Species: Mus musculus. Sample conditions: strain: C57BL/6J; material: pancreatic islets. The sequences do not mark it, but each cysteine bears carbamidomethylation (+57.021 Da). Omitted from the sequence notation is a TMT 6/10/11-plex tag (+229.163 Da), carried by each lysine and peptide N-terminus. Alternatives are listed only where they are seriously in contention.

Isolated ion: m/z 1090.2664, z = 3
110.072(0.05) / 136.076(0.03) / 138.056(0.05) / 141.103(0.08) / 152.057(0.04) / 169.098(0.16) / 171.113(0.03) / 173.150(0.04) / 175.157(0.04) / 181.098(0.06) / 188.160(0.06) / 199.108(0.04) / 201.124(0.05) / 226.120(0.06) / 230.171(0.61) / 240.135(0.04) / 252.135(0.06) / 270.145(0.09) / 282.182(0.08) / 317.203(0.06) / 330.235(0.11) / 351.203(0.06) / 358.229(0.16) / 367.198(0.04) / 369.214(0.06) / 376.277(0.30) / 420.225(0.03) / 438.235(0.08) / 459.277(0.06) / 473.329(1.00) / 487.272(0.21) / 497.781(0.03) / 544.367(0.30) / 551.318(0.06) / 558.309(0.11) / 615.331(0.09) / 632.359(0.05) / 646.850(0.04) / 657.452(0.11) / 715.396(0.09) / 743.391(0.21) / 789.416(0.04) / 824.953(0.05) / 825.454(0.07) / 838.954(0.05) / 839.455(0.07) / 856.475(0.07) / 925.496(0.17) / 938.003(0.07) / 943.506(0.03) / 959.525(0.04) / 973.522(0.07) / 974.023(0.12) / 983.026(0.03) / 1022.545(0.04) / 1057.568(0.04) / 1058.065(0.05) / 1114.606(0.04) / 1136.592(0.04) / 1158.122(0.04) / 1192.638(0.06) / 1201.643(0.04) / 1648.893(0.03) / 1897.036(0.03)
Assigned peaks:
- 376.277: y1 +K
- 473.329: y2 +P
- 544.367: y3 +A
- 657.452: y4 +I
- 358.229: b1 +Q
- 487.272: b2 +E
- 558.309: b3 +A
- 615.331: b4 +G
- 743.391: b5 +Q
- 856.475: b6 +I
- 839.455: b6-NH3
- 925.496: b7-H3PO4
- 1136.592: b9-H3PO4
- 646.850: b10-H3PO4^2
- 789.416: b13-H3PO4^2
- 838.954: b14-H3PO4^2
- 938.003: b16-H3PO4^2
- 973.522: b17-H3PO4^2
- 330.235: a1
- 459.277: a2
- 715.396: a5
- 141.103: int AP-CO
- 169.098: int AP
- 171.113: int PT-CO
- 181.098: int PT-H2O
- 199.108: int PT
- 201.124: int LS
- 240.135: int APA
- 252.135: int PTA-H2O
- 270.145: int PTA
- 282.182: int PAL
- 367.198: int PTAP
- 369.214: int VPTA
- 438.235: int PTAPA
- 551.318: int PTAPAL
- 230.171: tag ion
- 974.023: b17-H3PO4^2 M+1
Call: QEAGQIS(+79.97)PNRPTSVPTAPALSSIIAPK, probable; alternatively QEAGQISPNRPTS(+79.97)VPTAPALSSIIAPK, unlikely
These differ only in where the modification sits.
Chemical formula: C135[13C]8H241N36[15N]2O46P
Calculated mass: 3267.7634 Da
Explained intensity: 81%
Backbone bonds with an ion: 10 of 26
From protein: TOM1-like protein 1 (Tom1l1, Q923U0)
Protein positions: 164-190
Protein's organism: Mus musculus
Order taken from the database: S7-I23